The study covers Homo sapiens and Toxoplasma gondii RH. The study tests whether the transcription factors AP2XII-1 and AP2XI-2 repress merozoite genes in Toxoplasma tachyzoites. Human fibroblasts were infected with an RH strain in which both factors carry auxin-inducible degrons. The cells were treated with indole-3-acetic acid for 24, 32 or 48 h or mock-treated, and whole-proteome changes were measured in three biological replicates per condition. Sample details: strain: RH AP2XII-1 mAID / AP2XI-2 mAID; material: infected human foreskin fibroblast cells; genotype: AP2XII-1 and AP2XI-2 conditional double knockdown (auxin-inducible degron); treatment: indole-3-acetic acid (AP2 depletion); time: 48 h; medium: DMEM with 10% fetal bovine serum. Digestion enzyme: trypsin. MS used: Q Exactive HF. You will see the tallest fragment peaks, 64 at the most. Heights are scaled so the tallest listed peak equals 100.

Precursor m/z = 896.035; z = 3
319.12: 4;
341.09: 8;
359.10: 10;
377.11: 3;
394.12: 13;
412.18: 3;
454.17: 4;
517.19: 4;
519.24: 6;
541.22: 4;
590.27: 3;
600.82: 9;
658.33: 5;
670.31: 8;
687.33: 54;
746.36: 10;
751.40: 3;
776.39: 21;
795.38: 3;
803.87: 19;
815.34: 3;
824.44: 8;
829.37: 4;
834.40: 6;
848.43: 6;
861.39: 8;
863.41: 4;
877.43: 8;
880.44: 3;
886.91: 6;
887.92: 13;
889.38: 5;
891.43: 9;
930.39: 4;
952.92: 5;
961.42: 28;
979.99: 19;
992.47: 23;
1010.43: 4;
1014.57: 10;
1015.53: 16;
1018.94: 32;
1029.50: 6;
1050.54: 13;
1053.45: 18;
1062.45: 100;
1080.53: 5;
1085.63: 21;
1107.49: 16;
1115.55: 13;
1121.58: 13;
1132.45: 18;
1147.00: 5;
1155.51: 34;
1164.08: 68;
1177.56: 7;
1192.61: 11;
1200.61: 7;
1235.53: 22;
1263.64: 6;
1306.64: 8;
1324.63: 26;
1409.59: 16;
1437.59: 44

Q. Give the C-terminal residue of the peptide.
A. Residue: lysine (K).

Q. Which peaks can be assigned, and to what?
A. b3-H2O (359.10), b3 (377.11), int. PANE (412.18), y4 (519.24), int. PANEE (541.22), y5 (590.27), y6-NH3 (670.31), y6 (687.33), y13²⁺ (746.36), y14²⁺ (803.87), y7 (834.40), y15²⁺ (861.39), y8 (891.43), y17-NH3²⁺ (952.92), y17²⁺ (961.42), y9 (992.47), y18-NH3²⁺ (1010.43), y18²⁺ (1018.94), y19-H2O²⁺ (1053.45), y19²⁺ (1062.45), y10 (1107.49), b20-H2O²⁺ (1132.45), y20-NH3²⁺ (1147.00), y20²⁺ (1155.51), y21²⁺ (1235.53)

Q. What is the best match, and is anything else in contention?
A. ESC(+57.02)WSDEADDRVEDTGFPANEEK (0.99)

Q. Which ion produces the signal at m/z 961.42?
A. m/z 961.42 is identified as y17²⁺, representing the last 17 residues (EADDRVEDTGFPANEEK), charge 2+.

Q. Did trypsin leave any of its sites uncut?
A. Missed cleavage count: 1; located after R11.

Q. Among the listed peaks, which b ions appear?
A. b3.

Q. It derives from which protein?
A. G1 to S phase transition protein, putative (BN1205_011620, B9QIG0, Toxoplasma gondii), residues 79 to 101.